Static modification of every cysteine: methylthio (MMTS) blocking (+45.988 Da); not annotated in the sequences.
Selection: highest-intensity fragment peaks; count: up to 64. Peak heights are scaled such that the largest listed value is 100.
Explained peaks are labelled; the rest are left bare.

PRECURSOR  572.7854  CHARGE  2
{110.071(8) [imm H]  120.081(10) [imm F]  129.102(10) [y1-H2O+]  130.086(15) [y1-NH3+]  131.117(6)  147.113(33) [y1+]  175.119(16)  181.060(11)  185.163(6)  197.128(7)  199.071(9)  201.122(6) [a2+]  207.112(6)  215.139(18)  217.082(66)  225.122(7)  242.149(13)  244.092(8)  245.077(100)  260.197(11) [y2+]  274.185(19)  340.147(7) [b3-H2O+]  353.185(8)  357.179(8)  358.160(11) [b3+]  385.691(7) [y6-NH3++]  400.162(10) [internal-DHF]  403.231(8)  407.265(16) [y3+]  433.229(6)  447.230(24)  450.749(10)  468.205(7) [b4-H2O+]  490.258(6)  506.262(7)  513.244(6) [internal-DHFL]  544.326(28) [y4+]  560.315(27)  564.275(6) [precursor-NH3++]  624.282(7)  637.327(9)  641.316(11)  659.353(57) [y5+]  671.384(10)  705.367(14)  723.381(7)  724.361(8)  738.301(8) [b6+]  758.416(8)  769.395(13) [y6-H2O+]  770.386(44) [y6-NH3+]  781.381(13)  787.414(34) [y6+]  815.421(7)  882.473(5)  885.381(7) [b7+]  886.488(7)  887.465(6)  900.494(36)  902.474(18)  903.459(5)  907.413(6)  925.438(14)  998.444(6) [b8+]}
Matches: {"VEEQDHFLK": "98%"}
Mods: none
Elemental formula: C51H77N13O17
Calculated mass: 1143.5560 Da
Matched intensity: 38%
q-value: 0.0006
Measured neutral mass: 1143.556 Da
Order taken from the database: V1-E3
Probably co-isolated: HVLQSASAGSGSFTDVR/3 at m/z 573.62, with y1+ 175.119, y2+ 274.185, y5+ 637.327, b7+ 723.381, y6+ 724.361, y7+ 781.381, y9+ 925.438

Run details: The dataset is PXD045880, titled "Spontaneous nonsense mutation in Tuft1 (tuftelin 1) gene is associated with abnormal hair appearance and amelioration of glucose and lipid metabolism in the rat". The biological source of the sample is Rattus norvegicus. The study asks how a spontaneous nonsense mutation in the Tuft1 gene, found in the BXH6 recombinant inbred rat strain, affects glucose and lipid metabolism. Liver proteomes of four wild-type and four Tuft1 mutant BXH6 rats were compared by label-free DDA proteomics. Sample conditions: strain: BXH6 recombinant inbred; material: liver; genotype: wild type. Digestion: trypsin. Measured on Orbitrap Exploris 480 (HCD).